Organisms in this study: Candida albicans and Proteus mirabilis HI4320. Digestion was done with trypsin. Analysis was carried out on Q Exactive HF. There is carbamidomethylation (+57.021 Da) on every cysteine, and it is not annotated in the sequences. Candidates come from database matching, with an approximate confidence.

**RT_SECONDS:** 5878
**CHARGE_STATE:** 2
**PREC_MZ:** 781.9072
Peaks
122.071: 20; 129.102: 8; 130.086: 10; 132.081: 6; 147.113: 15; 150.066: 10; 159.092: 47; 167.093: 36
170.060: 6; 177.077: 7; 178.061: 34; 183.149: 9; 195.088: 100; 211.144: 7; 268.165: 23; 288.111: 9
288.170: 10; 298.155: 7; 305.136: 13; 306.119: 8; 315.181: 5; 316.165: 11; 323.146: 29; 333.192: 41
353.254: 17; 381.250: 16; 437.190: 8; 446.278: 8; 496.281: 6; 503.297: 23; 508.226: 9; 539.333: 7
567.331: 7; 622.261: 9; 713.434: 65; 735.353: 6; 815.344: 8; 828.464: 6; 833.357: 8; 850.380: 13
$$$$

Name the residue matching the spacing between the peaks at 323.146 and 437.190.
The gap is 114.044, which matches asparagine (N), residue mass 114.043.

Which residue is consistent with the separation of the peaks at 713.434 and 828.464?
Difference 115.030, in line with aspartate (D) (residue mass 115.027).

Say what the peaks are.
147.113 is y1; 333.192 is y2; 446.278 is y3; 503.297 is y4; 713.434 is y6; 828.464 is y7; 195.088 is b2; 323.146 is b3; 437.190 is b4; 508.226 is b5; 735.353 is b7; 850.380 is b8; 129.102 is y1-H2O; 130.086 is y1-NH3; 315.181 is y2-H2O; 316.165 is y2-NH3; 177.077 is b2-H2O; 305.136 is b3-H2O; 306.119 is b3-NH3; 833.357 is b8-NH3; 167.093 is a2; 183.149 is int. PL-CO; 211.144 is int. PL; 268.165 is int. PLG; 381.250 is int. PLGL; 567.331 is int. PLGLW; 159.092 is imm(W)

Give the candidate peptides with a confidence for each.
GHQNANLDPLGLWK [99%]